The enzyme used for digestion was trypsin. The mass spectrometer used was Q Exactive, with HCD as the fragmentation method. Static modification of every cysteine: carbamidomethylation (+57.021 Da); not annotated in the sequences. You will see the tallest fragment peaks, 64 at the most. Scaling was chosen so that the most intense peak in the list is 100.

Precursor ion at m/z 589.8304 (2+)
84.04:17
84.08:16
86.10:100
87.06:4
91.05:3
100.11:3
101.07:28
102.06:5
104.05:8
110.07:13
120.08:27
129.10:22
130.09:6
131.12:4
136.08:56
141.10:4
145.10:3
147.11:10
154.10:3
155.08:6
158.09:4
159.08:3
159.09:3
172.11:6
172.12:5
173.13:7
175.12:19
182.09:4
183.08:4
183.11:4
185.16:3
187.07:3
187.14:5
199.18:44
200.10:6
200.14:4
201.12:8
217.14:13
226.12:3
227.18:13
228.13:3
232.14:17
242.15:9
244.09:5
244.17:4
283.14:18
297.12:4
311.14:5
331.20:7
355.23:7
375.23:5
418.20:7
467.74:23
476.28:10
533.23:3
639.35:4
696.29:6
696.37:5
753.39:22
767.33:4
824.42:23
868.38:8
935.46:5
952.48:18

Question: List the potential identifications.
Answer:
  IIQAGGYTSIR [99%]

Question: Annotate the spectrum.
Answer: 175.12 -> y1 +R, 375.23 -> y3 +SI, 476.28 -> y4 +T, 639.35 -> y5 +Y, 696.37 -> y6 +G, 753.39 -> y7 +G, 824.42 -> y8 +A, 952.48 -> y9 +Q, 227.18 -> b2 +II, 355.23 -> b3 +Q, 158.09 -> y1-NH3, 935.46 -> y9-NH3, 467.74 -> y9-H2O²⁺, 199.18 -> a2, 172.11 -> internal-QA-CO, 173.13 -> internal-SI-CO, 183.11 -> internal-SI-H2O, 200.10 -> internal-QA, 201.12 -> internal-SI, 242.15 -> internal-IQ, 84.04 -> immonium Q-NH3, 86.10 -> immonium L/I, 101.07 -> immonium Q, 136.08 -> immonium Y